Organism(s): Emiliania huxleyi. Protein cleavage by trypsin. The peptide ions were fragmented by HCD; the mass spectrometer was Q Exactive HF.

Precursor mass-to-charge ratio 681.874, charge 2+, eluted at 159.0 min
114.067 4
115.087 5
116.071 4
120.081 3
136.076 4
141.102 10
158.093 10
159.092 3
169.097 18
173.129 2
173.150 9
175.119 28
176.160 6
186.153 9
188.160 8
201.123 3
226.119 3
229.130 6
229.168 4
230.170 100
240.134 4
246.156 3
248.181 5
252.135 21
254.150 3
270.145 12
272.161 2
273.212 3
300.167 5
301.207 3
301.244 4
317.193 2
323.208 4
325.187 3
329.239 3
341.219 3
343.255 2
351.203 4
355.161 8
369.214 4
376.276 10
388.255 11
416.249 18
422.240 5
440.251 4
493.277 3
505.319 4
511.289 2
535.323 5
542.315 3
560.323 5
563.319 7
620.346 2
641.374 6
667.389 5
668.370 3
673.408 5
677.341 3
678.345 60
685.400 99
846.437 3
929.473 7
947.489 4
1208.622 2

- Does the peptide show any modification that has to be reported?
  Yes. To be listed: a TMT 6/10/11-plex tag on the N-terminus.

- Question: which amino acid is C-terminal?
  R (arginine).

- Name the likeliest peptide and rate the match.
  (tmt)-WFDPATVAAR, probability 99%

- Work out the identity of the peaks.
  175.119 -> y_1; 246.156 -> y_2; 317.193 -> y_3; 685.400 -> y_7; 416.249 -> b_1; 563.319 -> b_2; 678.345 -> b_3; 846.437 -> b_5; 947.489 -> b_6; 158.093 -> y_1-NH3; 229.130 -> y_2-NH3; 300.167 -> y_3-NH3; 667.389 -> y_7-H2O; 668.370 -> y_7-NH3; 929.473 -> b_6-H2O; 388.255 -> a_1; 535.323 -> a_2; 141.102 -> int. PA-CO; 169.097 -> int. PA; 173.129 -> int. TV-CO; 201.123 -> int. TV; 252.135 -> int. PAT-H2O; 254.150 -> int. ATV-H2O; 270.145 -> int. PAT; 272.161 -> int. ATV; 369.214 -> int. PATV; 440.251 -> int. PATVA; 511.289 -> int. PATVAA; 120.081 -> Imm-F; 159.092 -> Imm-W; 230.170 -> intact tag

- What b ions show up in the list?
  b1, b2, b3, b5 and b6.